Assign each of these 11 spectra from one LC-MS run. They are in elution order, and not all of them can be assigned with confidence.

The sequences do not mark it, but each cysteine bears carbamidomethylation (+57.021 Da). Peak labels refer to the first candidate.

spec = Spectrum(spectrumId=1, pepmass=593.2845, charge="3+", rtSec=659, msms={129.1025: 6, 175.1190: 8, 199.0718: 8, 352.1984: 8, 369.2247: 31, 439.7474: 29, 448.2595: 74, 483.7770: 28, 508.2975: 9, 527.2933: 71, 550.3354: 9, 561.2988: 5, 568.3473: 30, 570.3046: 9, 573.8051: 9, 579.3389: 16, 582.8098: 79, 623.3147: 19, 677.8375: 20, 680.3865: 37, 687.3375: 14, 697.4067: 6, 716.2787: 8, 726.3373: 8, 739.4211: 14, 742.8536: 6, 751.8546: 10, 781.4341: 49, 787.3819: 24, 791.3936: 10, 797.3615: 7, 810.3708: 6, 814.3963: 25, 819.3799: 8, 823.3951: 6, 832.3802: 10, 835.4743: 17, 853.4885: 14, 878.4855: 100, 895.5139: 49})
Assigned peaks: y_1 at 175.1190, y_6 at 832.3802, y_10²⁺ at 623.3147, y_11²⁺ at 687.3375, y_12²⁺ at 751.8546, y_13²⁺ at 787.3819, y_6-H2O at 814.3963, y_12-H2O²⁺ at 742.8536
First choice: MAAEQAVKDQEDRER selected as M+2
Match probability: 90%

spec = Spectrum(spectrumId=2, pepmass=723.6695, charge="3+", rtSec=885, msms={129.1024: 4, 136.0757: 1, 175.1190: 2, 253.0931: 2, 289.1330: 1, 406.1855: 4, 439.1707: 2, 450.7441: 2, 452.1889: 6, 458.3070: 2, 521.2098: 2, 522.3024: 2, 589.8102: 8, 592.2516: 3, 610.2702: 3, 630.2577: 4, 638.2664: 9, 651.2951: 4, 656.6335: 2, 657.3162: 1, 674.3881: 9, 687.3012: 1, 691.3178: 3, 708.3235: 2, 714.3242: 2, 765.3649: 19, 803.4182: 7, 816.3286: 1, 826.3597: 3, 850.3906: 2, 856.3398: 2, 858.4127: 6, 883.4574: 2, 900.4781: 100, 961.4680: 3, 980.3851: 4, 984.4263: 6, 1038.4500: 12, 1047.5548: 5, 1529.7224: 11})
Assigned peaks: y_1 at 175.1190, y_4 at 458.3070, y_6 at 674.3881, y_7 at 803.4182, y_8 at 900.4781, y_8²⁺ at 450.7441, y_13 at 1529.7224, y_13²⁺ at 765.3649, y_14²⁺ at 858.4127, y_16³⁺ at 656.6335, b_4 at 452.1889, b_5 at 638.2664, y_8-NH3 at 883.4574, y_12-NH3²⁺ at 708.3235, a_5 at 610.2702, HD internal at 253.0931, CK internal at 289.1330, HDW internal at 439.1707, PEDCK internal at 630.2577
First choice: AQHDWPEDCKPESEAIVR selected as M+2
Match probability: 90%

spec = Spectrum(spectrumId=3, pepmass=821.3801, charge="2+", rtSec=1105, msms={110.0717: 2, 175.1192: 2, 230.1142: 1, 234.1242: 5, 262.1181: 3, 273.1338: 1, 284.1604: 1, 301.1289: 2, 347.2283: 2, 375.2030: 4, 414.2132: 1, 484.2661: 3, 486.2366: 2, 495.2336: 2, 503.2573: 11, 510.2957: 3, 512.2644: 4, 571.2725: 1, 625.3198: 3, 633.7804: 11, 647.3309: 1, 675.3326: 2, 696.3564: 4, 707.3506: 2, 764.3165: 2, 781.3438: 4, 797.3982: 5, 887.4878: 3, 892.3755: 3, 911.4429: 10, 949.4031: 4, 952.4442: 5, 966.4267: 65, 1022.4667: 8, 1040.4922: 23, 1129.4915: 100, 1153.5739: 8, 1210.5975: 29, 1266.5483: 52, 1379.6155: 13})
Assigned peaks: y_1 at 175.1192, y_4 at 503.2573, y_6 at 781.3438, y_8 at 966.4267, y_9 at 1129.4915, b_2 at 262.1181, b_3 at 375.2030, b_4 at 512.2644, b_5 at 675.3326, b_10 at 1266.5483, b_10²⁺ at 633.7804, y_4-NH3 at 486.2366, y_6-NH3 at 764.3165, y_7-NH3 at 892.3755, y_8-NH3 at 949.4031, b_4-NH3 at 495.2336, a_2 at 234.1242, a_4 at 484.2661, a_5 at 647.3309, HY-CO internal at 273.1338, HY internal at 301.1289, LHY internal at 414.2132, imm H at 110.0717
First choice: NFLHYGQYDQAER selected as M+1
Match probability: 99%

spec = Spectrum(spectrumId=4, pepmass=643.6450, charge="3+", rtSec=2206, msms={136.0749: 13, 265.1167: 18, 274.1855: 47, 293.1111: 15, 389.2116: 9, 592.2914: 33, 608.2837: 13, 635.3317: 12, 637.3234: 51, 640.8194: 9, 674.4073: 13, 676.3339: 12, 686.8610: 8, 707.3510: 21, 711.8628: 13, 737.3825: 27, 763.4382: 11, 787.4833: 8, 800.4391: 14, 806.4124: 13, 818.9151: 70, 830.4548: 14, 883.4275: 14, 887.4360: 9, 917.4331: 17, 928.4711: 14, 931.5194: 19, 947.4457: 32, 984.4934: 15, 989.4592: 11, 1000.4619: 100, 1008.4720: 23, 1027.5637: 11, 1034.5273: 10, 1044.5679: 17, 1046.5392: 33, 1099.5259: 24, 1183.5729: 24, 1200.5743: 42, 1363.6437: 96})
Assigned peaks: no assignments
First choice: not identified

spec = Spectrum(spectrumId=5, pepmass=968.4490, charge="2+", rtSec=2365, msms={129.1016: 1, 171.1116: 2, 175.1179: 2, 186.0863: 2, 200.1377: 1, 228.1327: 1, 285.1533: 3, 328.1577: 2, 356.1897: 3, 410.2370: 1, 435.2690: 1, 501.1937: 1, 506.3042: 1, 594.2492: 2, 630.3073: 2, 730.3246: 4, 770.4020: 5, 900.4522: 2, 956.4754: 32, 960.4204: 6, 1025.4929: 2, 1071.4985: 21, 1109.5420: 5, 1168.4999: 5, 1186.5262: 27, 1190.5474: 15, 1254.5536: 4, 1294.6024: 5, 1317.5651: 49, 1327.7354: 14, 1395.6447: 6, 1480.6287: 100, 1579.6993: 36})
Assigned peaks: y_1 at 175.1179, y_3 at 435.2690, y_4 at 506.3042, y_8 at 956.4754, y_9 at 1071.4985, y_10 at 1186.5262, y_11 at 1317.5651, y_12 at 1480.6287, y_13 at 1579.6993, b_2 at 171.1116, b_3 at 228.1327, b_4 at 356.1897, a_3 at 200.1377, GQ internal at 186.0863, VGQ internal at 285.1533
First choice: AVGQVYMDDGETYAFIR selected as M+1
Match probability: 99%

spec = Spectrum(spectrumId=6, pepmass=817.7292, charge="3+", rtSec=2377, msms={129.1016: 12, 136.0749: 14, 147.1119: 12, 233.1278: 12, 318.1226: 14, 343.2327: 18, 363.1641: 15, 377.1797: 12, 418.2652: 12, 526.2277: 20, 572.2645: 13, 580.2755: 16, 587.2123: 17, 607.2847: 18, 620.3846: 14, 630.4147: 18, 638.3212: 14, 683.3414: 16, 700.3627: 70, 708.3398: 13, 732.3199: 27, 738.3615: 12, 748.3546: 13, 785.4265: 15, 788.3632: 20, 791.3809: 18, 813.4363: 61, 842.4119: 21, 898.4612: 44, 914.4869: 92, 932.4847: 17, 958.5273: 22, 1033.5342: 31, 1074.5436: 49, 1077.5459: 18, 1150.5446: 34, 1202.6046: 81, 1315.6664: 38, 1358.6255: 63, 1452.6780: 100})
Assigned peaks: y_1 at 147.1119, y_3 at 343.2327, y_6 at 700.3627, y_7 at 813.4363, y_8 at 914.4869, y_9 at 1077.5459, y_14 at 1452.6780, b_3 at 363.1641, b_4 at 526.2277, y_1-H2O at 129.1016, y_6-NH3 at 683.3414, b_5-H2O at 607.2847, NYV internal at 377.1797, imm Y at 136.0749
First choice: TFNYVIPYGGSSSYTINNEPVK selected as M+1
Match probability: 90%

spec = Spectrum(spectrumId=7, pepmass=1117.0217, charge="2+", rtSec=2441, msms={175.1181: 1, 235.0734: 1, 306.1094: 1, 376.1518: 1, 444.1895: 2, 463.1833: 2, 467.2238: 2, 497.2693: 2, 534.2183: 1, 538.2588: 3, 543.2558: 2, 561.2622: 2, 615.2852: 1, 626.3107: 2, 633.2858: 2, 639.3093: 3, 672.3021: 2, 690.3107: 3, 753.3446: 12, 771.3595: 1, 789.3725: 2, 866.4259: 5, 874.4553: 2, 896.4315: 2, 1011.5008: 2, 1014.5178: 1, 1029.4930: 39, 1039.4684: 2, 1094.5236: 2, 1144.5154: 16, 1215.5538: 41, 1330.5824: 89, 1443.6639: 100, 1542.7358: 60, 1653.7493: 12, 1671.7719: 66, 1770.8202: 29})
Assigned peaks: y_1 at 175.1181, y_3 at 467.2238, y_4 at 538.2588, y_5 at 639.3093, y_6 at 753.3446, y_7 at 866.4259, y_8 at 1029.4930, y_9 at 1144.5154, y_10 at 1215.5538, y_11 at 1330.5824, y_12 at 1443.6639, y_13 at 1542.7358, y_14 at 1671.7719, y_15 at 1770.8202, b_6 at 561.2622, b_7 at 690.3107, b_8 at 789.3725, y_14-H2O at 1653.7493, b_5-H2O at 444.1895, b_6-CH4SO at 497.2693, b_6-H2O at 543.2558, b_7-CH4SO at 626.3107, b_7-H2O at 672.3021, b_8-H2O at 771.3595, SM[+15.9949] internal at 235.0734, ASM[+15.9949] internal at 306.1094, M[+15.9949]VE internal at 376.1518, SM[+15.9949]VE internal at 463.1833
First choice: GVASM[+15.9949]VEVIDADYINTAYER selected as M+1
Match probability: 99%

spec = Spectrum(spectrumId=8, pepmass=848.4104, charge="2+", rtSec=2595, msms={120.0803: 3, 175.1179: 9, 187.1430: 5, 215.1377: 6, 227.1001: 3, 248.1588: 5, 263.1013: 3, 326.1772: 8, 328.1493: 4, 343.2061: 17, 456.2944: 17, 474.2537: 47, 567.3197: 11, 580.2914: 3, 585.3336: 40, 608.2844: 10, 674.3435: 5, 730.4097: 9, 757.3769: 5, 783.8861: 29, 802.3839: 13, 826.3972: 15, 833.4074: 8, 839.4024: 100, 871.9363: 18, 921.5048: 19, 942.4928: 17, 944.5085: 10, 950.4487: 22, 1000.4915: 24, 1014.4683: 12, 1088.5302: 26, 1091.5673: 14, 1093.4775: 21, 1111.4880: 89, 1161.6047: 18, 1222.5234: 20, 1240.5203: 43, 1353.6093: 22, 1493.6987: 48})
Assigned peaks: y_1 at 175.1179, y_3 at 343.2061, y_4 at 456.2944, y_5 at 585.3336, y_7 at 757.3769, y_10 at 1088.5302, y_14²⁺ at 783.8861, b_5 at 608.2844, b_10 at 1111.4880, b_11 at 1240.5203, b_12 at 1353.6093, y_3-NH3 at 326.1772, y_5-H2O at 567.3197, b_10-H2O at 1093.4775, b_11-H2O at 1222.5234, a_2 at 215.1377, a_5 at 580.2914, precursor-H2O²⁺ at 839.4024, imm F at 120.0803
First choice: EITLESPFGDELPAR plus a sodium ion in place of a proton (+21.982 Da), site not determined
Match probability: 90%

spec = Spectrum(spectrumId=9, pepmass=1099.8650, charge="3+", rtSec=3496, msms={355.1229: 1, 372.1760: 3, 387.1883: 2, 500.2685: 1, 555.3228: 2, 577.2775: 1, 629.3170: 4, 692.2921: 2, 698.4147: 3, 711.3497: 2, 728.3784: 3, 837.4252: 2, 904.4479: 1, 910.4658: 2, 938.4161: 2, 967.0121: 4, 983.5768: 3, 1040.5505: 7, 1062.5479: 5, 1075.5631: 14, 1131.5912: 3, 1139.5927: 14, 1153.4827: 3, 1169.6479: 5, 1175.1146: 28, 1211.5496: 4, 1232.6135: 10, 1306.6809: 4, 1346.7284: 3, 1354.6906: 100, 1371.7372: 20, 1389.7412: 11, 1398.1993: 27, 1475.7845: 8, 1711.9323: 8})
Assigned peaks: y_6 at 698.4147, y_9 at 983.5768, y_11 at 1169.6479, y_19²⁺ at 1075.5631, y_20²⁺ at 1139.5927, y_21²⁺ at 1175.1146, y_22²⁺ at 1232.6135, y_24²⁺ at 1354.6906, y_25²⁺ at 1398.1993, b_3-H2O at 355.1229
First choice: EENESPFDAQAFSRPFFQGETALPALELR selected as M+1
Match probability: 90%

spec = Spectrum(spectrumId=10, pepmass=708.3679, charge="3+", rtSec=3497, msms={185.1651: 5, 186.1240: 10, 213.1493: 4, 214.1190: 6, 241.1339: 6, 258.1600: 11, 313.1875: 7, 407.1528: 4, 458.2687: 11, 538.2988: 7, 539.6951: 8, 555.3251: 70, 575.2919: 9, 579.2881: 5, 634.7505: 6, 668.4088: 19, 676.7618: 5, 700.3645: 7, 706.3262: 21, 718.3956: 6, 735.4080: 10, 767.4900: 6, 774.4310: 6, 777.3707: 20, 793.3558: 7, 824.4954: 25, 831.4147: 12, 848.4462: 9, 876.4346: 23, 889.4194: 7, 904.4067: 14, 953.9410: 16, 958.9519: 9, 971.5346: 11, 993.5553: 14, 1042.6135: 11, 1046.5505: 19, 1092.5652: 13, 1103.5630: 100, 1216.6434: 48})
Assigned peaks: y_5 at 575.2919, y_6 at 706.3262, y_7 at 777.3707, y_8 at 876.4346, y_10 at 1046.5505, y_11 at 1103.5630, y_12 at 1216.6434, b_6 at 793.3558, b_7-NH3 at 889.4194, a_2 at 258.1600, YEN internal at 407.1528
First choice: WVTYENLLGGIVAMHSGFK selected as M+1
Match probability: 90%

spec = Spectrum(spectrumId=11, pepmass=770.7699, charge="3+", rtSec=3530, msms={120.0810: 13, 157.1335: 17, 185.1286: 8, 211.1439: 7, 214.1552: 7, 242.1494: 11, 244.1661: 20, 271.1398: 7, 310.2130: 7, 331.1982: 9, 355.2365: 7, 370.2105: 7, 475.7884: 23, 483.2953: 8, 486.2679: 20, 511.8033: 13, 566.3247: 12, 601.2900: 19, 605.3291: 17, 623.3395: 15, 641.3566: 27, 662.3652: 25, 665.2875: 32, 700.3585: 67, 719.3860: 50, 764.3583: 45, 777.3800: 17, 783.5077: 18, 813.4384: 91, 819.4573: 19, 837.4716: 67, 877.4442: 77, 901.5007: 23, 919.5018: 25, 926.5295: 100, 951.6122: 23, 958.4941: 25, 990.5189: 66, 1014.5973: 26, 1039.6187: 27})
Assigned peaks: y_5 at 665.2875, y_6 at 764.3583, y_7 at 877.4442, y_8 at 990.5189, b_2 at 242.1494, b_3 at 355.2365, b_4 at 483.2953, b_6 at 641.3566, b_8 at 837.4716, y_4-CH4SO at 486.2679, y_5-CH4SO at 601.2900, y_6-CH4SO at 700.3585, y_7-CH4SO at 813.4384, y_8-CH4SO at 926.5295, b_6-H2O at 623.3395, b_8-H2O at 819.4573, a_2 at 214.1552, PVL internal at 310.2130, LAGQ internal at 370.2105, PVLAGQ internal at 566.3247
First choice: QILQSAPVLAGQLLLVDEVM[+15.9949]R selected as M+1
Match probability: 90%

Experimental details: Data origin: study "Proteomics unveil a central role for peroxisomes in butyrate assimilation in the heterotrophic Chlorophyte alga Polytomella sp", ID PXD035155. The sample material stems from Polytomella sp. SAG 198.80. Sample details: strain: SAG 198.80; material: cells; medium: HAP medium with acetate (1 gC/L); time: exponential growth phase. Peptides were produced with trypsin as the protease. Instrument | Q Exactive HF.